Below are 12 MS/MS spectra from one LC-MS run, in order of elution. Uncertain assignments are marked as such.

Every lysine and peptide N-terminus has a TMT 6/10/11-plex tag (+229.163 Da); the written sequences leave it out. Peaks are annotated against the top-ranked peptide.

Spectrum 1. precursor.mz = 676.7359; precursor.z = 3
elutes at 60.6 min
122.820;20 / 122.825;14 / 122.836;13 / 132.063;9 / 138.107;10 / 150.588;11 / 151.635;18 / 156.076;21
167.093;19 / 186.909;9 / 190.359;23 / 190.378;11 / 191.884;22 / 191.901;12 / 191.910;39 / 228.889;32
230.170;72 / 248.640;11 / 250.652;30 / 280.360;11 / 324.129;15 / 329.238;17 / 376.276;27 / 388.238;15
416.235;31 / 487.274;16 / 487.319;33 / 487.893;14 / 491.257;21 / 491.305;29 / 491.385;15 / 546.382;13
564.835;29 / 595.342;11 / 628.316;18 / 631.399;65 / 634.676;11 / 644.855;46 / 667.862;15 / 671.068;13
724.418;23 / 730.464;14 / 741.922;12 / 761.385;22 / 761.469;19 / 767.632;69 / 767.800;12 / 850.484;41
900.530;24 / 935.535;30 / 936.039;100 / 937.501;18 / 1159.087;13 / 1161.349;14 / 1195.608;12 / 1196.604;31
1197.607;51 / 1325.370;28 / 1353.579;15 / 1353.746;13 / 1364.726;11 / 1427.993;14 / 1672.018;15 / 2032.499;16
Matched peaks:
y1: 376.276
y3: 546.382
y6: 900.530
y11²⁺: 850.484
b1: 329.238
b6²⁺: 564.835
b5-H2O²⁺: 491.305
precursor-NH3³⁺: 671.068
cleaved tag: 230.170
Rank 1: VSPEKEPQEAVK
Estimated probability: 0.40

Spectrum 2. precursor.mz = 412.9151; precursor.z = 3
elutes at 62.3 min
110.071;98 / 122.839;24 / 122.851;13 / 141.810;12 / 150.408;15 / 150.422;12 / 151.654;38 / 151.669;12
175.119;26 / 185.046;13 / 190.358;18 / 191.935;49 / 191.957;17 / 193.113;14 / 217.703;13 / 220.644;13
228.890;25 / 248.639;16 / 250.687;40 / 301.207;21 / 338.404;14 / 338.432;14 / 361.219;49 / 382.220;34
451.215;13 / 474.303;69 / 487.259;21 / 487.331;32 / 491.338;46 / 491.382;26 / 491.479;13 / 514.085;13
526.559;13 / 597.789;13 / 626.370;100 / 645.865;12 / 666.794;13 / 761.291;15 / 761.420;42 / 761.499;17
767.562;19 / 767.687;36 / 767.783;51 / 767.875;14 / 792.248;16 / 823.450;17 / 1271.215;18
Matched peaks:
y1: 175.119
y3: 361.219
y4: 474.303
y7: 823.450
b1: 301.207
b4: 626.370
b5²⁺: 382.220
imm H: 110.071
Rank 1: AIPDHISVR
Estimated probability: 0.75

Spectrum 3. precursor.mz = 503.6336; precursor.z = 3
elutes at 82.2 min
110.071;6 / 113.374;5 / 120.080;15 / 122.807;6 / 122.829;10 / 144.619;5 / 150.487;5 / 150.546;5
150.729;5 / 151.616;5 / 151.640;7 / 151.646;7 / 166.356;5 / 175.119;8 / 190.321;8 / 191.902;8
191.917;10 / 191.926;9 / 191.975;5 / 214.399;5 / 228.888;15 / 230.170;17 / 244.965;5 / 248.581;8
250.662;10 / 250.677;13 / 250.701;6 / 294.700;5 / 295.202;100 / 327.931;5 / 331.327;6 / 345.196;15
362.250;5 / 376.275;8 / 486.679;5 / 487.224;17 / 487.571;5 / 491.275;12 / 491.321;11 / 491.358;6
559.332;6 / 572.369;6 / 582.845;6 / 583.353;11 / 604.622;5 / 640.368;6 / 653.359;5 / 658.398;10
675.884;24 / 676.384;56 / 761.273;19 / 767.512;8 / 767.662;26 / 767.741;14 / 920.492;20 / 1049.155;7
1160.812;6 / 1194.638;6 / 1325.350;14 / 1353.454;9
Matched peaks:
y1: 175.119
y3²⁺: 295.202
y8²⁺: 582.845
b1: 345.196
b3: 559.332
b4: 658.398
b6: 920.492
y3-NH3: 572.369
imm F: 120.080
cleaved tag: 230.170
Rank 1: DLTVFDGKR
Estimated probability: 0.40

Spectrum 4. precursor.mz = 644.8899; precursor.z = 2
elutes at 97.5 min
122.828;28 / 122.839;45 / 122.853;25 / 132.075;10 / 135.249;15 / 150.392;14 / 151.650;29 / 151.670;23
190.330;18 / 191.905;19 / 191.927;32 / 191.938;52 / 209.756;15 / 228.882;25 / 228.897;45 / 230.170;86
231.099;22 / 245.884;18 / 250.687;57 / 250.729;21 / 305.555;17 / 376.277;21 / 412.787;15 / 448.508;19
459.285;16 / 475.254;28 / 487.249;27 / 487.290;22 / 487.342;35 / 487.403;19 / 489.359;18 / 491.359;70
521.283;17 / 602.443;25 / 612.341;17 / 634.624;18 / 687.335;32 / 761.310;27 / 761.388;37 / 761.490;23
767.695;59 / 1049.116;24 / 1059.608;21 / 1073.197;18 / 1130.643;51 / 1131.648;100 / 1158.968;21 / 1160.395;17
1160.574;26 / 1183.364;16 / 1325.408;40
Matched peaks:
y1: 376.277
y2: 489.359
y3: 602.443
b2: 475.254
b4: 687.335
cleaved tag: 230.170
Rank 1: MNPDILK
Estimated probability: 0.30

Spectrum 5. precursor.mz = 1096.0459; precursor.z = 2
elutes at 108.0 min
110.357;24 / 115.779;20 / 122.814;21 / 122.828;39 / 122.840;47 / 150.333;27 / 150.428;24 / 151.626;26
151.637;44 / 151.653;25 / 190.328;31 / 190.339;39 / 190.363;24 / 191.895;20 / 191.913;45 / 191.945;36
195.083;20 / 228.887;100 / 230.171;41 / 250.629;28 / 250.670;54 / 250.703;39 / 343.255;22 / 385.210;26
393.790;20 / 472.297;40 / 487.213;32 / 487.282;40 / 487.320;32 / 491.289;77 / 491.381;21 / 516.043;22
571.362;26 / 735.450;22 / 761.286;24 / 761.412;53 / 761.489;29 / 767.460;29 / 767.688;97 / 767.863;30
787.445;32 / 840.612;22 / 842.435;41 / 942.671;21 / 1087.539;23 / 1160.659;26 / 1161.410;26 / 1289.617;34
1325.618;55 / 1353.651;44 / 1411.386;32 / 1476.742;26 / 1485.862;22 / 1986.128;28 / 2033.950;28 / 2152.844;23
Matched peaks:
y8: 842.435
y12: 1289.617
b1: 343.255
b2: 472.297
b3: 571.362
b5: 787.445
precursor-NH3²⁺: 1087.539
cleaved tag: 230.171
Rank 1: IEVTDDFGNEPVGPESTR
Estimated probability: 0.80

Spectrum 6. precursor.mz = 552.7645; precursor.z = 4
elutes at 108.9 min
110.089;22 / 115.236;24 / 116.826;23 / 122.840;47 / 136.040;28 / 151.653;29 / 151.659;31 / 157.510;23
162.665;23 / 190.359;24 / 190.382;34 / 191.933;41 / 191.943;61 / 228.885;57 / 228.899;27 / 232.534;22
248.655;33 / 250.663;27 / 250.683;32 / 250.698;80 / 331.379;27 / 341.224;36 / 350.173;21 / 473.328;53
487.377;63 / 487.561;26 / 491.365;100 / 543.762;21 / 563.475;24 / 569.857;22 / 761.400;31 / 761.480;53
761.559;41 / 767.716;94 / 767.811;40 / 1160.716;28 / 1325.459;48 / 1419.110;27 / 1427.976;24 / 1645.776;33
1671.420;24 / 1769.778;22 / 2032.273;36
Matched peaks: no assignments
Rank 1: no reliable match

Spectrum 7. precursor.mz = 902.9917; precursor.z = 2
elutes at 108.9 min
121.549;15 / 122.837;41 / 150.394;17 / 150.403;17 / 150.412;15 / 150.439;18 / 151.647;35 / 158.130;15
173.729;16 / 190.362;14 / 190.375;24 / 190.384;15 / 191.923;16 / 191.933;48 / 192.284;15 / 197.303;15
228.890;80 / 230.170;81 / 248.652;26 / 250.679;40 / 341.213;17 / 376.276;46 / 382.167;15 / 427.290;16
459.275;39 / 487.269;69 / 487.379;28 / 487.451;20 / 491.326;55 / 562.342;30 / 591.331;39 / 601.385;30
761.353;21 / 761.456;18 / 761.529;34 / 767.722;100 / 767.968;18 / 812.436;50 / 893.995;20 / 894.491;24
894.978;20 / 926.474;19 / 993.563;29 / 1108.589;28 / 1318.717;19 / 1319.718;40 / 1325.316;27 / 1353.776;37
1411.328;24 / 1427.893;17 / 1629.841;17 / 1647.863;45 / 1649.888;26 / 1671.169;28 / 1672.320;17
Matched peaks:
y1: 376.276
y3: 562.342
y7: 993.563
y8: 1108.589
y10: 1318.717
b3: 487.269
b6: 812.436
b7: 926.474
a3: 459.275
precursor-H2O²⁺: 893.995
precursor-NH3²⁺: 894.491
cleaved tag: 230.170
Rank 1: EGAPIDNFGIGEK
Estimated probability: 0.75

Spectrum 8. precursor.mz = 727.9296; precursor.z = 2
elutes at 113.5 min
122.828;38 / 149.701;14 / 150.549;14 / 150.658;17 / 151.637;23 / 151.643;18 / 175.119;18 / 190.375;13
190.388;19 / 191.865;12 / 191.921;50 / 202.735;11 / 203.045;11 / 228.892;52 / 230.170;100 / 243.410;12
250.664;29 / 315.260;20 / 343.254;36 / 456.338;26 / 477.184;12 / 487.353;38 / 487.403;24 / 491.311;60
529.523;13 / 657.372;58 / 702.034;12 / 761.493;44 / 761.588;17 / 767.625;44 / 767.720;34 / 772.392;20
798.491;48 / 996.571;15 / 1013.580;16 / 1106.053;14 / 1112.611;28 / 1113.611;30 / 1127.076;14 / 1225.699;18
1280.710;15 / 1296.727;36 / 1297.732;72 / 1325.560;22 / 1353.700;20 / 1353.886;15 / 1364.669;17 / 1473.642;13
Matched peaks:
y1: 175.119
y6: 657.372
y7: 772.392
y10: 1112.611
b1: 343.254
b2: 456.338
b5: 798.491
b7: 1013.580
a1: 315.260
cleaved tag: 230.170
y10 M+1: 1113.611
Rank 1: LINIDQSPIGR
Estimated probability: 0.85
Theoretical neutral mass: 1453.8456 Da; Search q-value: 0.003; Order not fixed by the main ion series: N3-I4, Q6-S7, P8-G10

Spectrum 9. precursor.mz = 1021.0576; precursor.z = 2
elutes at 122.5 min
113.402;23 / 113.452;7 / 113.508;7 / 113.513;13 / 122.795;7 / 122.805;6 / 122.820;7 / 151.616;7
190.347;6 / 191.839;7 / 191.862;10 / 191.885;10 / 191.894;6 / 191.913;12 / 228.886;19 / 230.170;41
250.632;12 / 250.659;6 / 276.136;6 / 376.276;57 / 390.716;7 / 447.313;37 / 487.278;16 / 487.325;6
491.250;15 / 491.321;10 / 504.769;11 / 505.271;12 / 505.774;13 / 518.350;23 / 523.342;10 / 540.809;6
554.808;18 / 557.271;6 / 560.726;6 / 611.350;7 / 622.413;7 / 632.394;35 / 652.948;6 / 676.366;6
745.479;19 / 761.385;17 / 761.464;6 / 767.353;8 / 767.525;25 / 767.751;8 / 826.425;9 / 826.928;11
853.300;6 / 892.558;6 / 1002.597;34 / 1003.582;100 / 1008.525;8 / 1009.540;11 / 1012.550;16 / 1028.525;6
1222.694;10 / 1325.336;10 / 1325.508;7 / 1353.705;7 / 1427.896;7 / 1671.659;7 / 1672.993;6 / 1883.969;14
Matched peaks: no assignments
Rank 1: no confident match

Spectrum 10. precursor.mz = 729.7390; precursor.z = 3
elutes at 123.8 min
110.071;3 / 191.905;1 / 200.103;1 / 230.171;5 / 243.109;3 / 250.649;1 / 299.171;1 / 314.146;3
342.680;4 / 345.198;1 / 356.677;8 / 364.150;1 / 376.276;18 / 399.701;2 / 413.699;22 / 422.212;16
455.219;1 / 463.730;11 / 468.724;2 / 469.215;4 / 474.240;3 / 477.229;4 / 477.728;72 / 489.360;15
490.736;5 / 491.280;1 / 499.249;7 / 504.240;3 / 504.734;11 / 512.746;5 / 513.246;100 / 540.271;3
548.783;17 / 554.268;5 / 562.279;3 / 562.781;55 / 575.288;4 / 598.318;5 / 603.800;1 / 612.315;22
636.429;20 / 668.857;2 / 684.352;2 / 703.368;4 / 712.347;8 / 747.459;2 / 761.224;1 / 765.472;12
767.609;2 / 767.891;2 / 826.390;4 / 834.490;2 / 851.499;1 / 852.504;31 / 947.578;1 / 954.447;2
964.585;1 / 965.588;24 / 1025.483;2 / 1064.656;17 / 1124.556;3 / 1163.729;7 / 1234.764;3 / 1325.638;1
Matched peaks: no assignments
Rank 1: no reliable match
Some peaks fit a peptide that may have been co-isolated: DETHNQAVVLSEFLK, 3+, precursor 730.07. Ions: y1 376.276, b2 474.240, y2 489.360, b3 575.288, y3 636.429, b4 712.347, y4 765.472, b5 826.390, y5 852.504, b6 954.447, y6 965.588, b7 1025.483, y7 1064.656, b8 1124.556, y8 1163.729, y9 1234.764

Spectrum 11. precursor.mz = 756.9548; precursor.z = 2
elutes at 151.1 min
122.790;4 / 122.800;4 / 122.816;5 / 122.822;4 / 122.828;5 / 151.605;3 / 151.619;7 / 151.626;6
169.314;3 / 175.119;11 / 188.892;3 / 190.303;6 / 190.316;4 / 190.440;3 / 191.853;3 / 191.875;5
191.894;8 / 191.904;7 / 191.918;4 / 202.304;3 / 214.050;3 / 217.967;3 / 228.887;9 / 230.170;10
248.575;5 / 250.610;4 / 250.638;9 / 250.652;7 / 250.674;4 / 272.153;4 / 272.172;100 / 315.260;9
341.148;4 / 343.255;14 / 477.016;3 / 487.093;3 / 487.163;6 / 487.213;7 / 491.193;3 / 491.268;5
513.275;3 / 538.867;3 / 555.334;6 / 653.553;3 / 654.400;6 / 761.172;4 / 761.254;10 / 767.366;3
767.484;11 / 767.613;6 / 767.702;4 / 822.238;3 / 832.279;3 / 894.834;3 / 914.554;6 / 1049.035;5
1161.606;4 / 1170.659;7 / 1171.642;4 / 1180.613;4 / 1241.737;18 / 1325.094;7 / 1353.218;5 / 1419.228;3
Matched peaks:
y1: 175.119
y2: 272.172
y10: 1170.659
b1: 343.255
b3: 555.334
b4: 654.400
b5: 767.484
b6: 914.554
b9: 1241.737
a1: 315.260
cleaved tag: 230.170
Rank 1: IPDVLFIVDPR
Estimated probability: 0.90
Theoretical neutral mass: 1511.8915 Da; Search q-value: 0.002; Order not fixed by the main ion series: P2-D3, I7-D9

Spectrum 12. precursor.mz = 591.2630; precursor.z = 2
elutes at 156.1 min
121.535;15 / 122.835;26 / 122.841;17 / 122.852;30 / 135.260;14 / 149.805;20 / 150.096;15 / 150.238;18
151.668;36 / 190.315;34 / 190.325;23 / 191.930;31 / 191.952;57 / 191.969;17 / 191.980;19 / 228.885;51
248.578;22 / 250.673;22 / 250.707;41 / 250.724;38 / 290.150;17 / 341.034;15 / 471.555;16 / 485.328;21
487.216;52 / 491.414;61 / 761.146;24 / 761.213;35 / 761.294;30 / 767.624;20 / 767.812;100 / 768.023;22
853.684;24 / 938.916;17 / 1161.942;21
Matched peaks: no assignments
Rank 1: no confident match

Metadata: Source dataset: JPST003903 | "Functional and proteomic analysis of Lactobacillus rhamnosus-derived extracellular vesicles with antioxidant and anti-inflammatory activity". The sample comes from Lacticaseibacillus rhamnosus. Recorded for this sample: strain: BS-Pro-8 (KCTC 15876BP); material: bacterial vesicles (extracellular vesicles and cell-derived vesicles, pooled); method: TMT 6-plex, nano-LC C18, Orbitrap Exploris 480; tmt channels: extracellular vesicles and cell-derived vesicles. Digested with trypsin. The experiment used HCD for fragmentation.